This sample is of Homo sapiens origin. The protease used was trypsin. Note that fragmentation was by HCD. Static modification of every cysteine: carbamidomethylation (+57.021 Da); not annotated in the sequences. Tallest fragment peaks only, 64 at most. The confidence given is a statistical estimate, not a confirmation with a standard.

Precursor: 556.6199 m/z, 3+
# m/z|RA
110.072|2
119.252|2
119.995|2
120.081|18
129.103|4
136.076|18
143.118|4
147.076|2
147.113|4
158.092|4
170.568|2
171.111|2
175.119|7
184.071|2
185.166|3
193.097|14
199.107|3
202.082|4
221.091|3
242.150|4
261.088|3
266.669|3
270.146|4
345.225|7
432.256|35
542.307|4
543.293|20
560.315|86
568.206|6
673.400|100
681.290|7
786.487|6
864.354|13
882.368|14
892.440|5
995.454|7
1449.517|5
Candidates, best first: {"FSM[Oxidation]EGISNILQSGIR": "high, 99%"}
Mods: oxidation on M3
Calculated monoisotopic mass: 1666.8349 Da
Explained intensity: 82%
Bond coverage: 8 of 14
Protein match: Fasciculation and elongation protein zeta-1 (FEZ1, Q99689)
Protein positions: 315-329
Annotated peaks:
- y1, 175.119
- y3, 345.225
- y4, 432.256
- y5, 560.315
- y6, 673.400
- y7, 786.487
- b5, 568.206
- b6, 681.290
- b8, 882.368
- b9, 995.454
- y1-NH3, 158.092
- y5-H2O, 542.307
- y5-NH3, 543.293
- b8-H2O, 864.354
- internal-GI-CO, 143.118
- internal-GI, 171.111
- internal-SN-H2O, 184.071
- internal-SN, 202.082
- internal-LQ, 242.150
- Imm-F, 120.081